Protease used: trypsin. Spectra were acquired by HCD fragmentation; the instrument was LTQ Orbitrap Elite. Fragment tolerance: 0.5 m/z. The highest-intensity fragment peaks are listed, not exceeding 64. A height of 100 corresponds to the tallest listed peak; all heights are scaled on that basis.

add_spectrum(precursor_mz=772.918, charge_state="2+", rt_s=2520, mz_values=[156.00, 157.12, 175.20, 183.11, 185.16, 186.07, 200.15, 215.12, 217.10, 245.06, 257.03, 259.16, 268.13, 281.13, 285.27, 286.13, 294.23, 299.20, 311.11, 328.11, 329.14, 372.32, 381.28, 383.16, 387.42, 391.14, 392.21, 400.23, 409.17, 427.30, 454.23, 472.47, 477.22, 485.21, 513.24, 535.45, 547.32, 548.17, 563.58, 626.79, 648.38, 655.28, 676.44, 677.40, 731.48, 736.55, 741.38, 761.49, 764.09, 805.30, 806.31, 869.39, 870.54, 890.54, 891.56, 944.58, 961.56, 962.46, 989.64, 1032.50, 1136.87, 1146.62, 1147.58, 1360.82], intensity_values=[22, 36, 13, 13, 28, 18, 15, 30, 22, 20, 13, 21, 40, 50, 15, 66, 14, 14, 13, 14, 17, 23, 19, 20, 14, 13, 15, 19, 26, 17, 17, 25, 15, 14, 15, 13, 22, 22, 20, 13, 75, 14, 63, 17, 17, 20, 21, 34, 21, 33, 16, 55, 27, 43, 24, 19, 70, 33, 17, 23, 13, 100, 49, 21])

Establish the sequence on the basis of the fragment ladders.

Precursor neutral mass is 1543.821 Da (m/z 772.918, charge state 2+).

Beginning at water plus a proton (19.018), read the y ions from the C-terminus:
y1 175.20: +156.18 = R
y ion 547.32: +372.12 = maybe W + W
y ion 648.38: +101.06 = T
y ion 761.49: +113.11 = L/I
y ion 890.54: +129.05 = E
y ion 961.56: +71.02 = A
y ion 1032.50: +70.94 = A
y ion 1146.62: +114.12 = N
y ion 1360.82: +214.20 = a gap, perhaps D + V, or L/I + T
Delta (MH+ - last y): 184.01 = a gap, perhaps A + L/I, or P + S

b ladder, read from the N-terminal end, beginning with a proton (1.007):
b2 185.16: +184.15 = a gap, perhaps A + L/I, or P + S
b3 286.13: +100.97 = T
b5 513.24: +227.11 = a gap, perhaps A + R, or K/Q + V, or L/I + N
b7 655.28: +142.04 = maybe A + A

Across the two ladders, b 286.13 to the complement of y 1146.62: 113.09 = L/I

What the steps support is <gap 184.15>TLNAAELT<gap 372.12>R; they leave the rest open. Leu and Ile weigh the same, so both are written L.

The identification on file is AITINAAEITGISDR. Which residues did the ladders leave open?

The gap of 184.15 is AI, calculated 184.121.
The gap of 372.12 is GISD, calculated 372.164.
The peptide's calculated mass is 1543.821 Da.

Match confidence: 99%
Explained peaks:
a2 or y1-H2O	157.12
y1	175.20
b2	185.16
b3-H2O	268.13
b3	286.13
b4-H2O	381.28
b5	513.24
y5	547.32
y6	648.38
b7	655.28
y7	761.49
p-H2O++	764.09
y8	890.54
y8 iso1	891.56
y9	961.56
y9 iso1	962.46
y10	1032.50
y11	1146.62
y11 iso1	1147.58
y13	1360.82